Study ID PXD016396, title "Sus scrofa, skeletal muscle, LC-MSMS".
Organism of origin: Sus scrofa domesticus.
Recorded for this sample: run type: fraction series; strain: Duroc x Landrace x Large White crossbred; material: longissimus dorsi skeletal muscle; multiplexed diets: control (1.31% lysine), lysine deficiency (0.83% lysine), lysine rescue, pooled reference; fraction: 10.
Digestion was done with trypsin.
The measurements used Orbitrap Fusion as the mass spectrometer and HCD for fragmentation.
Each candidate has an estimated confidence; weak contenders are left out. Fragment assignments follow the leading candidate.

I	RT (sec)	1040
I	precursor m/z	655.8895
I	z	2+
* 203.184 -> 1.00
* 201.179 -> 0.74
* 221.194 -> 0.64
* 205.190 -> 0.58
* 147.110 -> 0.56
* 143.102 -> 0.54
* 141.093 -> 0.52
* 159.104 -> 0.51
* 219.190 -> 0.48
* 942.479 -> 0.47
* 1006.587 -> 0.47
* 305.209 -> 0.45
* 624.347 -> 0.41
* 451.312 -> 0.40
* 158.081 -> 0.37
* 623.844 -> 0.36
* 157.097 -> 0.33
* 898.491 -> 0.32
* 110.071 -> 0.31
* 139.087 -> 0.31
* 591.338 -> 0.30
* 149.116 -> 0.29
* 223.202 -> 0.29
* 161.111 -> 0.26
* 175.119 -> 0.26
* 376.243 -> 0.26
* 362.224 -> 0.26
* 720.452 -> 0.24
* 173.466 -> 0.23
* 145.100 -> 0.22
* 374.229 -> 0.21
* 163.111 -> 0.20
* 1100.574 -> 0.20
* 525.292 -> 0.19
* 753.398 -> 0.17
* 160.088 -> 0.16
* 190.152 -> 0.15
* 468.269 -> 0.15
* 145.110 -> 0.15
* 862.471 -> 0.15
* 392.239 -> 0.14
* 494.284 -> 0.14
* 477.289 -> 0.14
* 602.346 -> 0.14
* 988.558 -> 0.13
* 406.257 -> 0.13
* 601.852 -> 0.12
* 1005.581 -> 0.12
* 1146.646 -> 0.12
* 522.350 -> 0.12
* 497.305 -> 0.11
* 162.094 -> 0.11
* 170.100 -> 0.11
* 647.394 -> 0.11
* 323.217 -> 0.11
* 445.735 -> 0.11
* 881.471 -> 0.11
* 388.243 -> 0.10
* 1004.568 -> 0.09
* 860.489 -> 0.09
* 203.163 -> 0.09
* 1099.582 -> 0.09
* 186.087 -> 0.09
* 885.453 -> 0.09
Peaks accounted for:
451.31,y1 +K[iTRAQ8plex]
522.35,y2 +A
720.45,y4 +PT
406.26,b1 +[iTRAQ8plex]-T
477.29,b2 +A
591.34,b3 +N
860.49,b6 +PTA
647.39,precursor-NH3^2
305.21,tag ion
Call: [iTRAQ8plex]-TANPTAK[iTRAQ8plex]
Confidence: 90%
Could also be: none
Theoretical neutral mass: 1309.7815 Da
Precursor error: -13.0 ppm
Precursor neutral mass: 1309.764 Da
Stretches of unproven order: P4-T5